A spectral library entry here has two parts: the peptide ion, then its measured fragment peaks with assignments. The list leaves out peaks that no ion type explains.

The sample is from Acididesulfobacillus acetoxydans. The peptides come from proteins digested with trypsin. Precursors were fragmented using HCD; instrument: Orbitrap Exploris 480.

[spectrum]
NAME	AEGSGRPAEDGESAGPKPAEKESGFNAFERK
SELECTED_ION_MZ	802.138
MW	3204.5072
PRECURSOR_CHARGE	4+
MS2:
picco 120.082: 103 = imm(F)
picco 129.103: 262 = y1-18
picco 173.094: 255 = a2
picco 201.089: 240 = b2
picco 484.750: 78 = y8^2
picco 528.266: 141 = y9^2
picco 558.266: 82 = b6
picco 579.334: 162 = y4
picco 592.799: 195 = y10^2
picco 613.264: 120 = b13-18^2
picco 613.755: 106 = b13-17^2
picco 622.268: 124 = b13^2
picco 648.774: 99 = b14-18^2
picco 650.363: 182 = y5
picco 656.841: 137 = y11^2
picco 684.021: 261 = y19^3
picco 717.681: 103 = b22^3
picco 746.694: 209 = b23^3
picco 764.413: 256 = y6
picco 784.397: 235 = y22^3
picco 797.645: 397 = precursor-18^4
picco 797.886: 933 = precursor-17^4
picco 798.136: 999 = precursor-17^4 iso1
picco 805.409: 317 = y14^2
picco 852.732: 189 = b26^3
picco 883.425: 159 = y25^3
picco 911.475: 128 = y7
picco 917.982: 160 = y16^2
picco 946.489: 147 = y17^2
picco 968.489: 122 = y8
picco 970.419: 92 = b10
picco 1002.488: 452 = y29^3
picco 1025.526: 199 = y19^2
picco 1027.446: 117 = b11
picco 1045.509: 128 = y30^3
picco 1055.534: 270 = y9
picco 1156.489: 189 = b12
picco 1371.579: 103 = b15
Confidence in the match: secure

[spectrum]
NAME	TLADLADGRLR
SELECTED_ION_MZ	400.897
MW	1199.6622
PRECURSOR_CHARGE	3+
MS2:
picco 112.088: 10 = imm(R-17)
picco 157.135: 22 = int LA-28
picco 159.078: 11 = int AD-28
picco 175.120: 79 = y1
picco 185.130: 15 = int LA
picco 187.072: 19 = int AD
picco 187.145: 668 = a2
picco 201.124: 31 = int DL-28
picco 215.140: 108 = b2
picco 229.120: 21 = int DL
picco 251.168: 265 = y4^2
picco 300.159: 49 = int LAD
picco 308.680: 12 = y5^2
picco 344.199: 34 = y6^2
picco 458.257: 150 = y8^2
picco 484.302: 32 = y4-17
picco 484.768: 11 = y9-18^2
picco 485.265: 12 = y9-17^2
picco 493.775: 999 = y9^2
picco 501.327: 21 = y4
picco 550.318: 120 = y10^2
picco 599.329: 71 = y5-17
picco 616.353: 26 = y5
picco 669.382: 22 = y6-18
picco 670.368: 82 = y6-17
picco 687.388: 20 = y6
picco 783.450: 18 = y7-17
picco 898.481: 18 = y8-17
Confidence in the match: secure